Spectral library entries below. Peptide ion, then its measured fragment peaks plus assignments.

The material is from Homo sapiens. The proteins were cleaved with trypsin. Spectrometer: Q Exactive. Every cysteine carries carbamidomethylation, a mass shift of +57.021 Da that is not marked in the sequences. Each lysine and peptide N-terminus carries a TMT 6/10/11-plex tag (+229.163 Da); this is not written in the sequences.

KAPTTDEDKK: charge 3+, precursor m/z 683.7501
[155.126,4]
[158.133,7]
[173.150,11]
[175.156,4]
[176.160,8]
[178.248,17]
[186.153,9]
[188.160,10]
[229.166,3]
[230.170,100] <whole tag>
[247.197,6]
[248.181,3]
[263.276,3]
[280.221,3]
[313.244,5]
[315.734,3]
[359.028,2]
[376.276,14] <y1>
[414.789,2]
[424.784,4] <y3 2+>
[432.313,7]
[473.345,2]
[501.339,4]
[503.348,5]
[536.825,4] <b6 2+>
[559.388,2]
[559.435,12] <a1>
[575.408,4]
[576.408,10]
[578.419,11]
[587.429,41] <b1>
[587.479,2]
[630.472,9] <a2>
[658.468,15] <b2>
[691.435,2]
[696.393,3] <y8 2+>
[733.536,24] <y2>
[802.468,2]
[819.477,3]
[848.565,2] <y3>
[856.567,3] <b4>
[869.497,2]
[915.516,2]
[977.606,11] <y4>
[1072.646,14] <b6>
[1159.586,3]
[1161.587,3]
[1162.612,3]
[1208.629,2]
[1219.647,3]
[1233.651,3]
[1305.693,5]
[1307.704,4]
[1316.718,12] <b8>
[1391.786,6] <y8>
[1462.825,7] <y9>
[1691.983,6]
[1716.985,2]
[1721.988,2]
[1733.003,3]
[1734.999,9]
[1739.021,8]
[1875.094,3]
[1891.116,8]
Posterior probability: 99%